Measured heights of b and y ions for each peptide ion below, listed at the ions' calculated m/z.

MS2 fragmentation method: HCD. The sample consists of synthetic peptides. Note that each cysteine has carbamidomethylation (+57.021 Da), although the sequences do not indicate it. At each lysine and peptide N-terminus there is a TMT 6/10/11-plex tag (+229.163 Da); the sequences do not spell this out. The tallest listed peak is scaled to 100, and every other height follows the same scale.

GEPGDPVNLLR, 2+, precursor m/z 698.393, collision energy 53
175.119 82 y1
287.192 56 b1
288.203 13 y2
401.287 8 y3
416.234 83 b2
513.287 7 b3
515.330 4 y4
570.308 18 b4
614.398 2 y5
685.335 100 b5
711.451 34 y6
782.388 2 b6
881.457 1 b7

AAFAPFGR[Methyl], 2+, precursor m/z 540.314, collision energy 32
189.135 62 y1
246.156 5 y2
301.207 60 b1
372.244 39 b2
393.224 1 y3
490.277 24 y4
519.313 42 b3
561.314 19 y5
590.350 100 b4
687.403 2 b5
708.383 15 y6
779.420 24 y7
834.471 14 b6
891.493 16 b7

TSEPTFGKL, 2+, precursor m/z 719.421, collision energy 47
331.218 100 b1
418.250 94 b2
489.360 23 y2
546.381 47 y3
547.292 90 b3
644.345 14 b4
653.874 1 b8^2
693.450 26 y4
745.393 15 b5
794.497 11 y5
891.550 29 y6
949.483 6 b7
1020.593 2 y7
1107.625 2 y8

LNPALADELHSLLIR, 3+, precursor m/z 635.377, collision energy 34
175.119 23 y1
288.203 7 y2
343.254 9 b1
369.735 70 y6^2
401.287 10 y3
426.277 10 y7^2
457.297 94 b2
490.798 3 y8^2
514.371 17 y4
548.311 7 y9^2
554.350 3 b3
583.830 7 y10^2
601.403 79 y5
625.387 81 b4
640.372 4 y11^2
652.364 10 b10^2
695.880 6 b11^2
724.417 3 y13^2
738.471 100 b5
752.422 3 b12^2
808.964 1 b13^2
809.508 16 b6
851.546 18 y7
924.535 21 b7
980.589 9 y8
1053.578 27 b8
1095.616 15 y9
1166.662 30 b9
1279.737 4 y11

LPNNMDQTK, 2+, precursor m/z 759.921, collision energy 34
343.254 100 b1
376.276 22 y1
440.307 2 b2
477.323 18 y2
554.350 3 b3
588.798 15 y8^2
668.393 4 b4
720.409 11 y4
799.433 3 b5
851.449 5 y5
965.492 4 y6
1042.519 4 b7
1079.535 3 y7
1143.567 2 b8
1176.588 49 y8

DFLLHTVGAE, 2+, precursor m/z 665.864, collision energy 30
148.060 6 y1
219.098 4 y2
276.119 9 y3
345.197 4 b1
375.187 9 y4
428.250 58 b5^2
476.235 9 y5
478.774 100 b6^2
528.308 22 b7^2
556.819 82 b8^2
592.337 43 b9^2
605.350 16 b3
613.294 9 y6
718.434 52 b4
726.378 1 y7
855.493 15 b5
956.540 6 b6

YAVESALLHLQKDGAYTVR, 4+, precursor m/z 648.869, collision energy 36
175.119 29 y1
274.187 3 y2
375.235 2 y3
393.234 6 b1
464.271 14 b2
506.286 35 y11^3
538.298 5 y4
543.981 6 y12^3
563.339 25 b3
569.825 18 y8^2
581.675 5 y13^3
604.698 3 b12^3
605.354 8 y14^3
607.343 17 b9^2
609.336 4 y5
633.854 68 y9^2
634.365 39 y15^3
643.040 10 b13^3
663.885 5 b10^2
666.357 33 y6
685.726 5 b15^3
690.396 100 y10^2
692.382 23 b4
727.914 5 b11^2
740.081 5 b16^3
758.925 95 y11^2
773.763 3 b17^3
779.414 27 b5
781.384 10 y7
806.786 3 b18^3
815.467 39 y12^2
850.451 69 b6
872.009 12 y13^2
907.528 4 y14^2
951.044 7 y15^2
963.535 64 b7
1015.565 4 y16^2
1065.099 3 y17^2
1076.619 35 b8
1100.618 3 y18^2
1138.642 4 y8
1266.700 4 y9

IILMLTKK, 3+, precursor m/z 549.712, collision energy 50
343.254 100 b1
376.276 53 y1
456.338 65 b2
569.422 47 b3
596.399 3 y6^2
700.463 25 b4
733.534 6 y2
813.547 6 b5
834.581 9 y3
947.665 5 y4
1078.706 4 y5
1191.790 3 y6